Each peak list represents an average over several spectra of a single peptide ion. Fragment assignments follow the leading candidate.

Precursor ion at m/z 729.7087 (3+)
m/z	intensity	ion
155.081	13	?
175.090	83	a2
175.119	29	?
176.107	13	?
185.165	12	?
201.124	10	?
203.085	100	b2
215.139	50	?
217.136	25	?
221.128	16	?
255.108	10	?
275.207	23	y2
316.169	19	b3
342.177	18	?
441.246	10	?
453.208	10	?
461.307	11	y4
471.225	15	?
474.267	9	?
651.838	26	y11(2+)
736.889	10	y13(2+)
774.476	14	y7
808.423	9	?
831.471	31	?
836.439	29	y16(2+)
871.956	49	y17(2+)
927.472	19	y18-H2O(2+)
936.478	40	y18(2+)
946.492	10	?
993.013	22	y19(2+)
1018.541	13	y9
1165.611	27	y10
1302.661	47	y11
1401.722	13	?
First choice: AMIEAGAAAVHFEDQ(deam)LASVKK
Assignment confidence: almost certain
Alternatives: none found
PTMs: deamidation on Q15
Theoretical neutral mass: 2186.1042 Da
Cleavages seen: 11 of 20
From protein: Isocitrate lyase (aceA, P0A9G6)
Taxon: Escherichia coli

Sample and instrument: The sample derives from Escherichia coli. Fragmentation | HCD.